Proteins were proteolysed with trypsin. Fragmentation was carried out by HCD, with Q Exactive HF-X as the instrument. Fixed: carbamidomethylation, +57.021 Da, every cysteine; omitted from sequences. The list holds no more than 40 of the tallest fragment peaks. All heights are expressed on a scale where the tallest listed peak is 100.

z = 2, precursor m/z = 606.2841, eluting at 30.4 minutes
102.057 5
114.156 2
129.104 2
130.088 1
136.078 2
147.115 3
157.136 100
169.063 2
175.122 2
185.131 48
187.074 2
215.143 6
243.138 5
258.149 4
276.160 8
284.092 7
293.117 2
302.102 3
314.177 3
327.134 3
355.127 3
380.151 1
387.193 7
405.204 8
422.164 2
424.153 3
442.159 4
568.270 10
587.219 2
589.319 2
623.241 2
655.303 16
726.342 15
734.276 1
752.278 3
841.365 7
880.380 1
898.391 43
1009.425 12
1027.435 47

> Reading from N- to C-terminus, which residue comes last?
K = lysine.

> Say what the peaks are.
imm E: 102.057
y1-H2O: 129.104
y1-NH3: 130.088
imm Y: 136.078
y1: 147.115
a2: 157.136
internal EG-H2O: 169.063
b2: 185.131
internal EG: 187.074
internal LE-CO: 215.143
internal LE: 243.138
y2-H2O: 258.149
y2: 276.160
internal EGD-H2O: 284.092
internal YE: 293.117
internal EGD: 302.102
b3: 314.177
internal SYE: 380.151
y3-H2O: 387.193
y3: 405.204
internal YEE: 422.164
y4: 568.270
y5: 655.303
y6: 726.342
y7: 841.365
y8-H2O: 880.380
y8: 898.391
y9-H2O: 1009.425
y9: 1027.435

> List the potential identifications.
- ALEGDASYEEK (almost certain, 99%)

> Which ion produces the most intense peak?
At m/z 157.136: a2, corresponding to the first 2 residues (AL), charge 1+, minus CO.

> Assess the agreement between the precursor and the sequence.
The expected m/z is 606.2750, making the error +15.1 ppm.

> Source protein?
Elongation factor Tu (tuf, A0A2R7ZTT3, Carnobacterium divergens), residues 178 to 188.